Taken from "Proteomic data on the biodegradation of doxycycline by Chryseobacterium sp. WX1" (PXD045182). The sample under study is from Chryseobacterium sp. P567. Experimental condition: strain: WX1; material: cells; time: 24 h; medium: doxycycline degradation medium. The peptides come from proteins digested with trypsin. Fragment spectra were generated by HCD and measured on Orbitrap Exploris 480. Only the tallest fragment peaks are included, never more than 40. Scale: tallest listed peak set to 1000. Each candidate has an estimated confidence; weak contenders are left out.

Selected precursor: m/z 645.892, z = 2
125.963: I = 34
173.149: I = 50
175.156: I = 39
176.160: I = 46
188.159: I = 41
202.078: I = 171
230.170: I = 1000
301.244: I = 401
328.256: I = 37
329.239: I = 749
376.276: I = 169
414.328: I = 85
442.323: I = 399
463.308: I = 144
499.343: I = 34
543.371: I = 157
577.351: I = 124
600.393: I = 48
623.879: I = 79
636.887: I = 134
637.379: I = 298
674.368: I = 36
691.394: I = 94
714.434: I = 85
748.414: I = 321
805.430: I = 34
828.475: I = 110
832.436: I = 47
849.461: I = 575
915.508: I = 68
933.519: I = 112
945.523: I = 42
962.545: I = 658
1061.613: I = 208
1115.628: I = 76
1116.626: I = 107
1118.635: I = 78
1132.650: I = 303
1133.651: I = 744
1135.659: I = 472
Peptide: [TMT6plex]-VITGNNSK[TMT6plex] 0.99
Chemical formula: C50[13C]8H101N13[15N]2O17
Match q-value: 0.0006
Protein match: Ferric siderophore ABC transporter substrate-binding protein (EU348_18870, A0A411DS07)
Position in protein: 117-124
Order taken from the database: none
Fragment matches:
125.963: I = 34 ?
173.149: I = 50 ?
175.156: I = 39 ?
176.160: I = 46 ?
188.159: I = 41 ?
202.078: I = 171 ?
230.170: I = 1000 tag ion
301.244: I = 401 a1
328.256: I = 37 ?
329.239: I = 749 b1
376.276: I = 169 y1
414.328: I = 85 a2
442.323: I = 399 b2
463.308: I = 144 y2
499.343: I = 34 ?
543.371: I = 157 b3
577.351: I = 124 y3
600.393: I = 48 b4
623.879: I = 79 ?
636.887: I = 134 precursor-H2O^2+
637.379: I = 298 precursor-NH3^2+
674.368: I = 36 y4-NH3
691.394: I = 94 y4
714.434: I = 85 b5
748.414: I = 321 y5
805.430: I = 34 ?
828.475: I = 110 b6
832.436: I = 47 y6-NH3
849.461: I = 575 y6
915.508: I = 68 b7
933.519: I = 112 ?
945.523: I = 42 y7-NH3
962.545: I = 658 y7
1061.613: I = 208 ?
1115.628: I = 76 ?
1116.626: I = 107 ?
1118.635: I = 78 ?
1132.650: I = 303 ?
1133.651: I = 744 ?
1135.659: I = 472 ?